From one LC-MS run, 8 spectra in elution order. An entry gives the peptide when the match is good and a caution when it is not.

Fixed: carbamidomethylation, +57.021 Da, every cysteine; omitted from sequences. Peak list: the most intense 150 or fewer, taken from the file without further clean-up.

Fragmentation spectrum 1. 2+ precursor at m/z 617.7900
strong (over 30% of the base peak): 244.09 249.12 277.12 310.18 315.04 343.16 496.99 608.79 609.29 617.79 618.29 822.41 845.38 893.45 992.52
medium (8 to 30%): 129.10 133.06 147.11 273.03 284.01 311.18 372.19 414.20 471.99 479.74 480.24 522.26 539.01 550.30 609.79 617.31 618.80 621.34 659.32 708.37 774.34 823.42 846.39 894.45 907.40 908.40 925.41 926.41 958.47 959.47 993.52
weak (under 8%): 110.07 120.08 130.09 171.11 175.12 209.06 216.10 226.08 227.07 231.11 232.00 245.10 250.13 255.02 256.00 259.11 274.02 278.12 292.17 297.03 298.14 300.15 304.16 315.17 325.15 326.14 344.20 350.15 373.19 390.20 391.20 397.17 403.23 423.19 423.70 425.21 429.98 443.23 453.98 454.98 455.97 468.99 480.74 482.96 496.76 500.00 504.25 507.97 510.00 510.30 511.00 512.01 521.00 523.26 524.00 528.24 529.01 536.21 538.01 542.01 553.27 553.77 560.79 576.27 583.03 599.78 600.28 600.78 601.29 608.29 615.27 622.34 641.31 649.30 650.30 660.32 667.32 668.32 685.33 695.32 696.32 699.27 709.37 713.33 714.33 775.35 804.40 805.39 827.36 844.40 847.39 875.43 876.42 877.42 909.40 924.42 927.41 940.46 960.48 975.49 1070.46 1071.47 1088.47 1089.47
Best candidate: EFIAN(+0.98)HPDYK
Conf.: secure, 99%
Precursor mass error: -0.9 ppm
Ion assignments: 110.07 imm. H, 120.08 imm. F, 129.10 y(1)-H2O, 130.09 y(1)-NH3, 147.11 y(1), 249.12 a(2), 250.13 a(2) isotope, 259.11 b(2)-H2O, 277.12 b(2), 278.12 b(2) isotope, 292.17 y(2)-H2O, 300.15 int. IAN(+0.98), 310.18 y(2), 311.18 y(2) isotope, 350.15 int. N(+0.98)HP, 372.19 b(3)-H2O, 373.19 b(3)-H2O isotope, 390.20 b(3), 391.20 b(3) isotope, 423.19 y(7)²⁺, 423.70 y(7)²⁺ isotope, 425.21 y(3), 443.23 b(4)-H2O, 479.74 y(8)²⁺, 480.24 y(8)²⁺ isotope, 480.74 y(8)²⁺ 2nd isotope, 504.25 y(4)-H2O, 522.26 y(4), 523.26 y(4) isotope, 553.27 y(9)²⁺, 553.77 y(9)²⁺ isotope, 576.27 b(5), 608.79 precursor-H2O²⁺, 609.29 precursor-H2O²⁺ isotope, 609.79 precursor-H2O²⁺ 2nd isotope, 617.79 precursor²⁺, 618.29 precursor²⁺ isotope, 618.80 precursor²⁺ 2nd isotope, 641.31 y(5)-H2O, 659.32 y(5), 660.32 y(5) isotope, 685.33 a(6), 695.32 b(6)-H2O, 696.32 b(6)-H2O isotope, 713.33 b(6), 714.33 b(6) isotope, 774.34 y(6), 775.35 y(6) isotope, 845.38 y(7), 846.39 y(7) isotope, 847.39 y(7) 2nd isotope, 907.40 b(8)-H2O, 908.40 b(8)-H2O isotope, 909.40 b(8)-H2O 2nd isotope, 925.41 b(8), 926.41 b(8) isotope, 927.41 b(8) 2nd isotope, 940.46 y(8)-H2O, 958.47 y(8), 959.47 y(8) isotope, 960.48 y(8) 2nd isotope, 1070.46 b(9)-H2O, 1088.47 b(9), 1089.47 b(9) isotope

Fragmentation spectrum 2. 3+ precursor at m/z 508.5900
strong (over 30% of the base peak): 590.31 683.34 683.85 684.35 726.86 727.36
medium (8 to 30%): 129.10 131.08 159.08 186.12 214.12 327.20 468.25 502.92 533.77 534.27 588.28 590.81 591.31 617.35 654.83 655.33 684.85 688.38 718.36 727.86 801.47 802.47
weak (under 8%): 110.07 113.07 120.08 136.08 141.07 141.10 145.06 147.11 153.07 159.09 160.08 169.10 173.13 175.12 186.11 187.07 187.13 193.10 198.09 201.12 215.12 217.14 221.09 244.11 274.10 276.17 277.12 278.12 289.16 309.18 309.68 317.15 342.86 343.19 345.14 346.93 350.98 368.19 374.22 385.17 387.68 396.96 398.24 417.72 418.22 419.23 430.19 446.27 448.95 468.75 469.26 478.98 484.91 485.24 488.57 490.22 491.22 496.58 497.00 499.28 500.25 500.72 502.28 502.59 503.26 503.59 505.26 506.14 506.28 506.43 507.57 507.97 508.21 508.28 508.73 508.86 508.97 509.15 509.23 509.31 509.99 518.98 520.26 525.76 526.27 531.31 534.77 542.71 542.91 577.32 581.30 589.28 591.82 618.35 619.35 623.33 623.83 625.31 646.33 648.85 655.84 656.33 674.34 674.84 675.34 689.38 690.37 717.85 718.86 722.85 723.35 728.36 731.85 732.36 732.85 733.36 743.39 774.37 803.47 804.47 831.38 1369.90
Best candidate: ASGELMTVARWM(+15.99)R
Conf.: secure, 99%
Precursor mass error: +6.4 ppm
Ion assignments: 131.08 a(2), 141.07 b(2)-H2O, 145.06 int. SG, 153.07 y(2)-NH3²⁺, 159.08 b(2), 159.09 imm. W, 160.08 b(2) isotope, 173.13 int. TV-CO, 175.12 y(1), 187.07 int. GE, 198.09 b(3)-H2O, 201.12 int. TV, 274.10 int. SGE, 317.15 a(4), 343.19 int. RW, 345.14 b(4), 368.19 y(5)²⁺, 417.72 y(6)²⁺, 468.25 y(7)²⁺, 468.75 y(7)²⁺ isotope, 484.91 y(12)³⁺, 490.22 y(3)-H2O, 491.22 y(3)-H2O isotope, 502.59 precursor-H2O³⁺, 502.92 precursor-H2O³⁺ isotope, 503.26 precursor-H2O³⁺ 2nd isotope, 503.59 precursor-H2O³⁺ 3rd isotope, 533.77 y(8)²⁺, 534.27 y(8)²⁺ isotope, 534.77 y(8)²⁺ 2nd isotope, 581.30 y(9)-H2O²⁺, 590.31 y(9)²⁺, 590.81 y(9)²⁺ isotope, 591.31 y(9)²⁺ 2nd isotope, 591.82 y(9)²⁺ 3rd isotope, 654.83 y(10)²⁺, 655.33 y(10)²⁺ isotope, 655.84 y(10)²⁺ 2nd isotope, 674.34 y(11)-H2O²⁺, 674.84 y(11)-H2O²⁺ isotope, 683.34 y(11)²⁺, 683.85 y(11)²⁺ isotope, 684.35 y(11)²⁺ 2nd isotope, 684.85 y(11)²⁺ 3rd isotope, 717.85 y(12)-H2O²⁺, 718.36 y(12)-H2O²⁺ isotope, 718.86 y(12)-H2O²⁺ 2nd isotope, 726.86 y(12)²⁺, 727.36 y(12)²⁺ isotope, 727.86 y(12)²⁺ 2nd isotope, 728.36 y(12)²⁺ 3rd isotope

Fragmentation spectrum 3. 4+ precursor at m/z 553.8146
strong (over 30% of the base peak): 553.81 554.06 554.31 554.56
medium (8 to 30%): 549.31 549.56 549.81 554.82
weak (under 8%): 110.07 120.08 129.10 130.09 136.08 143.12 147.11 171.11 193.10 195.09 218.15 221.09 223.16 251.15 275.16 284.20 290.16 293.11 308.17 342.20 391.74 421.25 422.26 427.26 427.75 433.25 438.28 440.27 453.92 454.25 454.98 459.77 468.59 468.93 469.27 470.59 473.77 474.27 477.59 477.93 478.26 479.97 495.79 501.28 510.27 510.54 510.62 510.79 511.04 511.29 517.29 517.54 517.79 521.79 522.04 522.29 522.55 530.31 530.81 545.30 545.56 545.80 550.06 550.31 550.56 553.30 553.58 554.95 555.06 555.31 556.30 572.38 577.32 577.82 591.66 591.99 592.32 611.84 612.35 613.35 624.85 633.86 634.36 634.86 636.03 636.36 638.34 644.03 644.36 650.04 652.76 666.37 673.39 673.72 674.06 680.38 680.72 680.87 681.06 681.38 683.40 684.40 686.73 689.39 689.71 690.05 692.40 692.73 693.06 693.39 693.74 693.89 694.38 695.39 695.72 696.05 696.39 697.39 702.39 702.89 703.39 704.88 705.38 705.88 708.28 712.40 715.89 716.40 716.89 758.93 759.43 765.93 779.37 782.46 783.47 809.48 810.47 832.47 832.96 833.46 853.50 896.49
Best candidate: HGILQFLHIYHAVKDRHK
Conf.: secure, 99%
Precursor mass error: +5.2 ppm
Ion assignments: 110.07 imm. H, 120.08 imm. F, 129.10 y(1)-H2O, 130.09 y(1)-NH3, 136.08 imm. Y, 143.12 int. GI-CO, 147.11 y(1), 171.11 int. GI, 195.09 b(2), 223.16 int. LH-CO, 251.15 int. LH, 275.16 b(5)²⁺, 284.20 int. GIL, 290.16 b(3)-H2O, 308.17 b(3), 342.20 y(5)²⁺, 391.74 y(6)²⁺, 421.25 b(4), 422.26 y(3)-H2O, 427.26 y(7)²⁺, 440.27 y(3), 453.92 b(11)³⁺, 454.25 b(11)³⁺ isotope, 468.59 y(11)³⁺, 468.93 y(11)³⁺ isotope, 473.77 b(8)²⁺, 474.27 b(8)²⁺ isotope, 477.59 b(12)³⁺, 477.93 b(12)³⁺ isotope, 478.26 b(12)³⁺ 2nd isotope, 495.79 y(8)²⁺, 510.62 b(13)³⁺, 521.79 b(9)-NH3²⁺, 522.29 b(9)-NH3²⁺ isotope, 530.31 b(9)²⁺, 530.81 b(9)²⁺ isotope, 549.31 b(5), 549.56 precursor-NH3⁴⁺, 549.81 precursor-NH3⁴⁺ isotope, 550.06 precursor-NH3⁴⁺ 2nd isotope, 550.31 precursor-NH3⁴⁺ 3rd isotope, 553.81 precursor⁴⁺, 554.06 precursor⁴⁺ isotope, 554.31 precursor⁴⁺ 2nd isotope, 554.56 precursor⁴⁺ 3rd isotope, 577.32 y(9)²⁺, 577.82 y(9)²⁺ isotope, 591.66 b(15)³⁺, 611.84 b(10)²⁺, 612.35 b(10)²⁺ isotope, 624.85 y(10)-H2O²⁺, 633.86 y(10)²⁺, 634.36 y(10)²⁺ isotope, 666.37 y(5)-NH3, 673.39 y(16)³⁺, 673.72 y(16)³⁺ isotope, 674.06 y(16)³⁺ 2nd isotope, 680.38 b(11)²⁺, 680.87 b(11)²⁺ isotope, 681.38 b(11)²⁺ 2nd isotope, 683.40 y(5), 684.40 y(5) isotope, 689.39 b(17)³⁺, 692.40 y(17)³⁺, 692.73 y(17)³⁺ isotope, 693.06 y(17)³⁺ 2nd isotope, 693.39 y(17)³⁺ 3rd isotope, 702.39 y(11)²⁺, 702.89 y(11)²⁺ isotope, 703.39 y(11)²⁺ 2nd isotope, 715.89 b(12)²⁺, 716.40 b(12)²⁺ isotope, 716.89 b(12)²⁺ 2nd isotope, 758.93 y(12)²⁺, 759.43 y(12)²⁺ isotope, 782.46 y(6), 809.48 b(7), 832.47 y(13)²⁺, 832.96 y(13)²⁺ isotope, 833.46 y(13)²⁺ 2nd isotope, 853.50 y(7), 896.49 y(14)²⁺

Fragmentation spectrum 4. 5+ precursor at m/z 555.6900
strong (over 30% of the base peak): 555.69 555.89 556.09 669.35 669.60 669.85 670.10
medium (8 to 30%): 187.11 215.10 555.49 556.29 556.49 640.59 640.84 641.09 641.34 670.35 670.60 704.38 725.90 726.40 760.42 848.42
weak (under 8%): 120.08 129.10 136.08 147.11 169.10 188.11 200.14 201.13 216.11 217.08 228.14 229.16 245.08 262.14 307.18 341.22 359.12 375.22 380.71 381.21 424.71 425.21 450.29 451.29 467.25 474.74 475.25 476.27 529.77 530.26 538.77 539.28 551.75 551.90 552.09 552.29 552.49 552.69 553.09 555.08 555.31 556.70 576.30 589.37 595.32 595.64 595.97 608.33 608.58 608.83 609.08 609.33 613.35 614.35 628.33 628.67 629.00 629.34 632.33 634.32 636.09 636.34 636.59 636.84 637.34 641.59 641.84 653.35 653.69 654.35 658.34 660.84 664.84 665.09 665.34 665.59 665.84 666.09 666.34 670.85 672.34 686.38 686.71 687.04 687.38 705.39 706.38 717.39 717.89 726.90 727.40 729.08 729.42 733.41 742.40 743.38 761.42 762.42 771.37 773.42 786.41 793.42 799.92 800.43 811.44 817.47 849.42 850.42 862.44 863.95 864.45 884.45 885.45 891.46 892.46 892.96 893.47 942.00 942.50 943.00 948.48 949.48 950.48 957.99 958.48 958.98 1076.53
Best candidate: VDEN(+0.98)MKVAQKRDAVLQGMFYFRK
Conf.: uncertain, 55%
Next best: VDENMKVAQ(+0.98)KRDAVLQGMFYFRK - outside chance, 35%; VDENMKVAQKRDAVLQGMFYFRK isolated at M+1 - outside chance, 5%
Ion assignments (first sequence): 120.08 imm. F, 129.10 y(1)-H2O, 136.08 imm. Y, 147.11 y(1), 187.11 a(2), 188.11 a(2) isotope, 215.10 b(2), 216.11 b(2) isotope, 307.18 y(4)²⁺, 380.71 y(5)²⁺, 381.21 y(5)²⁺ isotope, 450.29 y(3), 451.29 y(3) isotope, 474.74 y(7)²⁺, 475.25 y(7)²⁺ isotope, 530.26 y(8)-NH3²⁺, 538.77 y(8)²⁺, 552.09 precursor-H2O⁵⁺, 552.29 precursor-NH3⁵⁺, 552.49 precursor-NH3⁵⁺ isotope, 555.69 precursor⁵⁺, 555.89 precursor⁵⁺ isotope, 556.09 precursor⁵⁺ 2nd isotope, 556.29 precursor⁵⁺ 3rd isotope, 595.32 y(9)²⁺, 613.35 y(4), 614.35 y(4) isotope, 636.34 y(10)-NH3²⁺, 636.84 y(10)-NH3²⁺ isotope, 637.34 y(10)-NH3²⁺ 2nd isotope, 653.35 y(16)³⁺, 653.69 y(16)³⁺ isotope, 672.34 b(18)³⁺, 686.38 y(17)³⁺, 686.71 y(17)³⁺ isotope, 687.04 y(17)³⁺ 2nd isotope, 687.38 y(17)³⁺ 3rd isotope, 729.08 y(18)³⁺, 729.42 y(18)³⁺ isotope, 743.38 y(5)-NH3, 760.42 y(5), 761.42 y(5) isotope, 762.42 y(5) 2nd isotope, 793.42 b(14)²⁺, 891.46 y(6), 892.46 y(22)³⁺, 948.48 y(7), 949.48 y(7) isotope, 950.48 y(7) 2nd isotope, 1076.53 y(8)

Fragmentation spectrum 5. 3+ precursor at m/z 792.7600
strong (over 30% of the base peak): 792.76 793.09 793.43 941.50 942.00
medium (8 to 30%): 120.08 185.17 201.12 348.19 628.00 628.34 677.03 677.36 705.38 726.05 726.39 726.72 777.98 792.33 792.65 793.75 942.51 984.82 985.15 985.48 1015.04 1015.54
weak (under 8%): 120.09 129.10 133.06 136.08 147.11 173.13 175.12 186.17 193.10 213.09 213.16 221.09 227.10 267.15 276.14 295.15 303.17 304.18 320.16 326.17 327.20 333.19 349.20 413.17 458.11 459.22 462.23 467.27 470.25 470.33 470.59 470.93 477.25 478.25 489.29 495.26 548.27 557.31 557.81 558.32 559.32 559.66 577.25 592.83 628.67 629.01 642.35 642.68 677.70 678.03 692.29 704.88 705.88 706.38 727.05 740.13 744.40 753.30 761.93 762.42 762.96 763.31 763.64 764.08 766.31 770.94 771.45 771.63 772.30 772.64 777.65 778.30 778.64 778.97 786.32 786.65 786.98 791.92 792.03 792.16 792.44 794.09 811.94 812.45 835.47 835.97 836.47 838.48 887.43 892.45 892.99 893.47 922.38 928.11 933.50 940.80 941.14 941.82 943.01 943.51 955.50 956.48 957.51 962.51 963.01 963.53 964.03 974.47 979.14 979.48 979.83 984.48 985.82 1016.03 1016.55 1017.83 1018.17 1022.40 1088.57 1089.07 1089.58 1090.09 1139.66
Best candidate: SLFFPDEAINKHPRFSTLTR
Conf.: probable, 90%
Precursor mass error: +8.2 ppm
Ion assignments: 120.08 imm. F, 173.13 a(2), 175.12 y(1), 201.12 b(2), 348.19 b(3), 349.20 b(3) isotope, 413.17 int. PDEA, 467.27 a(4), 477.25 b(4)-H2O, 489.29 y(8)²⁺, 495.26 b(4), 557.81 y(9)²⁺, 558.32 y(9)²⁺ isotope, 677.03 y(17)³⁺, 677.36 y(17)³⁺ isotope, 677.70 y(17)³⁺ 2nd isotope, 678.03 y(17)³⁺ 3rd isotope, 726.05 y(18)³⁺, 726.39 y(18)³⁺ isotope, 726.72 y(18)³⁺ 2nd isotope, 727.05 y(18)³⁺ 3rd isotope, 762.42 y(13)-NH3²⁺, 770.94 y(13)²⁺, 792.76 precursor³⁺, 793.09 precursor³⁺ isotope, 793.43 precursor³⁺ 2nd isotope, 835.47 y(14)²⁺, 835.97 y(14)²⁺ isotope, 836.47 y(14)²⁺ 2nd isotope, 892.99 y(15)²⁺, 941.50 y(16)²⁺, 942.00 y(16)²⁺ isotope, 942.51 y(16)²⁺ 2nd isotope, 943.01 y(16)²⁺ 3rd isotope, 1015.04 y(17)²⁺, 1015.54 y(17)²⁺ isotope, 1016.03 y(17)²⁺ 2nd isotope, 1088.57 y(18)²⁺, 1089.07 y(18)²⁺ isotope, 1089.58 y(18)²⁺ 2nd isotope, 1090.09 y(18)²⁺ 3rd isotope

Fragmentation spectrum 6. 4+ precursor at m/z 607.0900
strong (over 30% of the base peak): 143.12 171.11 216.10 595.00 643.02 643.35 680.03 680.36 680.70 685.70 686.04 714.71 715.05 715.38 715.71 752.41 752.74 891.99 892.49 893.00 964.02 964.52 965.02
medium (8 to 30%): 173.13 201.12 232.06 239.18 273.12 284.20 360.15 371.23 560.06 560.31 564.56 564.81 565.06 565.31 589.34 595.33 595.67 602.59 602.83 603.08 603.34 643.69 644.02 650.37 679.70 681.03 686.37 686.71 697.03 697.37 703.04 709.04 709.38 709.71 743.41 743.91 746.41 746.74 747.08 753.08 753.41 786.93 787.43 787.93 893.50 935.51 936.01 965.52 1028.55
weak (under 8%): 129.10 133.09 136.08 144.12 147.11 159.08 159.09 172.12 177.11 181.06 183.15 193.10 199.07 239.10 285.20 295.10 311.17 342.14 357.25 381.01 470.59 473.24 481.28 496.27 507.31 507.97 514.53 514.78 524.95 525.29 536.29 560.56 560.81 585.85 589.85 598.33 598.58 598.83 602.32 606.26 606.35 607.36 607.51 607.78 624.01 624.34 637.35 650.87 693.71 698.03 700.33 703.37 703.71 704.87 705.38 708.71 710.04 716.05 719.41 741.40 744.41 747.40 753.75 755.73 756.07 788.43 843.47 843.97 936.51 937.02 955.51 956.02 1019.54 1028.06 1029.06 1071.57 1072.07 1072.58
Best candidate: GIQSLGSPIKVNQRTDKNEKGR
Conf.: probable, 90%
Precursor mass error: +4.6 ppm
Ion assignments: 143.12 a(2), 144.12 a(2) isotope, 171.11 b(2), 172.12 b(2) isotope, 173.13 int. SL-CO, 201.12 int. SL, 216.10 int. QS, 481.28 b(5)-H2O, 524.95 y(13)³⁺, 525.29 y(13)³⁺ isotope, 564.56 y(20)⁴⁺, 564.81 y(20)⁴⁺ isotope, 565.06 y(20)⁴⁺ 2nd isotope, 565.31 y(20)⁴⁺ 3rd isotope, 595.00 y(15)³⁺, 595.33 y(15)³⁺ isotope, 595.67 y(15)³⁺ 2nd isotope, 602.59 precursor-H2O⁴⁺, 602.83 precursor-NH3⁴⁺, 603.08 precursor-NH3⁴⁺ isotope, 603.34 precursor-NH3⁴⁺ 2nd isotope, 624.01 y(16)³⁺, 624.34 y(16)³⁺ isotope, 643.02 y(17)³⁺, 643.35 y(17)³⁺ isotope, 643.69 y(17)³⁺ 2nd isotope, 644.02 y(17)³⁺ 3rd isotope, 752.41 y(20)³⁺, 752.74 y(20)³⁺ isotope, 753.08 y(20)³⁺ 2nd isotope, 753.41 y(20)³⁺ 3rd isotope, 786.93 y(13)²⁺, 787.43 y(13)²⁺ isotope, 787.93 y(13)²⁺ 2nd isotope, 788.43 y(13)²⁺ 3rd isotope, 843.47 y(14)²⁺, 843.97 y(14)²⁺ isotope, 891.99 y(15)²⁺, 892.49 y(15)²⁺ isotope, 893.00 y(15)²⁺ 2nd isotope, 893.50 y(15)²⁺ 3rd isotope, 935.51 y(16)²⁺, 936.01 y(16)²⁺ isotope, 936.51 y(16)²⁺ 2nd isotope, 955.51 y(17)-NH3²⁺, 964.02 y(17)²⁺, 964.52 y(17)²⁺ isotope, 965.02 y(17)²⁺ 2nd isotope, 965.52 y(17)²⁺ 3rd isotope

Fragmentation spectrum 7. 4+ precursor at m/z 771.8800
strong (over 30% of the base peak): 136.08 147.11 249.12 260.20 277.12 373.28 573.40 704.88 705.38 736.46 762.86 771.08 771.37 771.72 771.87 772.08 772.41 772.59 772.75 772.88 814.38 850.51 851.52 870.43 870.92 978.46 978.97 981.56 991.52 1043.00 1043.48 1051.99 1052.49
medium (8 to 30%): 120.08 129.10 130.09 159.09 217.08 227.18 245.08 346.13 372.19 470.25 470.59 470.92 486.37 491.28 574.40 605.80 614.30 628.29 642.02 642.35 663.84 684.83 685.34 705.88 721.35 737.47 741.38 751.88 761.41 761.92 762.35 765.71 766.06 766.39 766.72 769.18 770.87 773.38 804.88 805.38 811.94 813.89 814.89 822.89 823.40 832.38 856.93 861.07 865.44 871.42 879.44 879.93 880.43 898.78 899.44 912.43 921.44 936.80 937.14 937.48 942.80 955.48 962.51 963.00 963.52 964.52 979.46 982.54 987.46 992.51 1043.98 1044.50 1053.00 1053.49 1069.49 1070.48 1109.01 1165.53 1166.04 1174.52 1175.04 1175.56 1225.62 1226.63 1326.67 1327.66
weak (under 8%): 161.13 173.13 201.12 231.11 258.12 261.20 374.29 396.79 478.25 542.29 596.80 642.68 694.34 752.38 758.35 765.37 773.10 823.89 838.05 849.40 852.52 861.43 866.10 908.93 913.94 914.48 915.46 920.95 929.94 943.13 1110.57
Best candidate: EFIANHPDYKQDSVITDEMNYSLILK isolated at M+1
Conf.: probable, 85%
Next best: EFIANHPDYKQ(+0.98)DSVITDEMNYSLILK - outside chance, 5%
The extra dalton could be deamidation or an isotope peak.
Ion assignments (first sequence): 120.08 imm. F, 129.10 y(1)-H2O, 130.09 y(1)-NH3, 136.08 imm. Y, 147.11 y(1), 173.13 int. SL-CO, 201.12 int. SL, 217.08 int. TD, 227.18 int. LI, 245.08 int. DE, 249.12 a(2), 260.20 y(2), 261.20 y(2) isotope, 277.12 b(2), 346.13 int. TDE, 372.19 b(3)-H2O, 373.28 y(3), 374.29 y(3) isotope, 486.37 y(4), 491.28 y(8)²⁺, 573.40 y(5), 574.40 y(5) isotope, 663.84 y(11)²⁺, 694.34 b(6)-H2O, 736.46 y(6), 737.47 y(6) isotope, 761.41 y(13)-NH3²⁺, 813.89 b(14)-H2O²⁺, 814.38 b(14)-NH3²⁺, 814.89 b(14)-NH3²⁺ isotope, 822.89 b(14)²⁺, 823.40 b(14)²⁺ isotope, 850.51 y(7), 851.52 y(7) isotope, 852.52 y(7) 2nd isotope, 870.43 b(15)-H2O²⁺, 870.92 b(15)-NH3²⁺, 871.42 b(15)-NH3²⁺ isotope, 879.44 b(15)²⁺, 898.78 y(23)³⁺, 920.95 b(16)-H2O²⁺, 921.44 b(16)-NH3²⁺, 929.94 b(16)²⁺, 978.46 b(17)-H2O²⁺, 978.97 b(17)-H2O²⁺ isotope, 979.46 b(17)-H2O²⁺ 2nd isotope, 981.56 y(8), 987.46 b(17)²⁺, 1043.00 b(18)-H2O²⁺, 1043.48 b(18)-NH3²⁺, 1043.98 b(18)-NH3²⁺ isotope, 1051.99 b(18)²⁺, 1052.49 b(18)²⁺ isotope, 1053.00 b(18)²⁺ 2nd isotope, 1069.49 b(9)-H2O, 1070.48 b(9)-NH3, 1109.01 b(19)-NH3²⁺, 1165.53 b(20)-H2O²⁺, 1166.04 b(20)-H2O²⁺ isotope, 1174.52 b(20)²⁺, 1225.62 y(10), 1226.63 y(10) isotope, 1326.67 y(11), 1327.66 y(11) isotope

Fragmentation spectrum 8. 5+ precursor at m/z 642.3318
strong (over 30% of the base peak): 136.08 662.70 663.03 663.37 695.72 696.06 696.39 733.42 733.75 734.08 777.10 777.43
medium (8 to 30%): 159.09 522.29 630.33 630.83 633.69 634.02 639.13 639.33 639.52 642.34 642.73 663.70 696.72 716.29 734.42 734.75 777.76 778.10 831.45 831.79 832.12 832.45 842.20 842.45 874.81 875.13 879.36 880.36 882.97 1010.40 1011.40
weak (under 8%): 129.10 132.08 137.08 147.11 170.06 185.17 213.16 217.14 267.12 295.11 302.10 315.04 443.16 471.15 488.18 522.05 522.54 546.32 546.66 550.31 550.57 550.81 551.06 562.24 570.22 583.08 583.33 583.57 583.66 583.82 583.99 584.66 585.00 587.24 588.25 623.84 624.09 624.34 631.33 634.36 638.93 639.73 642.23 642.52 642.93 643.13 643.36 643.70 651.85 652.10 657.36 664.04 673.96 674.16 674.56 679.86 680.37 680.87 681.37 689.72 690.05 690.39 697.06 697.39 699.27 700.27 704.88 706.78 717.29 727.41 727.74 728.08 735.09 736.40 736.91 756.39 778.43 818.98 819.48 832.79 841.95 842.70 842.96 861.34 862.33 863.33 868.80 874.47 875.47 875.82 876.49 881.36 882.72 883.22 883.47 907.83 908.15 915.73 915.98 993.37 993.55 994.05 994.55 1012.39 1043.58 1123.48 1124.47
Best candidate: WGDEVEYMLVSFDHENKKVRLVLSGEK
Conf.: probable, 90%
Precursor mass error: +4.9 ppm
Ion assignments: 129.10 y(1)-H2O, 136.08 imm. Y, 137.08 imm. Y isotope, 147.11 y(1), 159.09 imm. W, 185.17 int. LV-CO, 213.16 int. LV, 267.12 int. YM-CO, 295.11 int. YM, 302.10 int. GDE, 488.18 b(4), 546.32 y(14)³⁺, 546.66 y(14)³⁺ isotope, 587.24 b(5), 588.25 b(5) isotope, 633.69 y(16)³⁺, 634.02 y(16)³⁺ isotope, 634.36 y(16)³⁺ 2nd isotope, 638.93 precursor-NH3⁵⁺, 639.13 precursor-NH3⁵⁺ isotope, 639.33 precursor-NH3⁵⁺ 2nd isotope, 639.52 precursor-NH3⁵⁺ 3rd isotope, 662.70 y(17)³⁺, 663.03 y(17)³⁺ isotope, 663.37 y(17)³⁺ 2nd isotope, 663.70 y(17)³⁺ 3rd isotope, 695.72 y(18)³⁺, 696.06 y(18)³⁺ isotope, 696.39 y(18)³⁺ 2nd isotope, 696.72 y(18)³⁺ 3rd isotope, 716.29 b(6), 717.29 b(6) isotope, 733.42 y(19)³⁺, 733.75 y(19)³⁺ isotope, 734.08 y(19)³⁺ 2nd isotope, 734.42 y(19)³⁺ 3rd isotope, 777.10 y(20)³⁺, 777.43 y(20)³⁺ isotope, 777.76 y(20)³⁺ 2nd isotope, 778.10 y(20)³⁺ 3rd isotope, 818.98 y(14)²⁺, 819.48 y(14)²⁺ isotope, 831.45 y(21)³⁺, 831.79 y(21)³⁺ isotope, 832.12 y(21)³⁺ 2nd isotope, 832.45 y(21)³⁺ 3rd isotope, 861.34 b(7)-H2O, 874.47 y(22)³⁺, 874.81 y(22)³⁺ isotope, 876.49 y(15)²⁺, 879.36 b(7), 880.36 b(7) isotope, 881.36 b(7) 2nd isotope, 993.55 y(17)²⁺, 994.05 y(17)²⁺ isotope, 994.55 y(17)²⁺ 2nd isotope, 1010.40 b(8), 1011.40 b(8) isotope, 1012.39 b(8) 2nd isotope, 1123.48 b(9), 1124.47 b(9) isotope

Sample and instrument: Derived from Homo sapiens. Proteolysis was carried out with trypsin. Ions fragmented via HCD.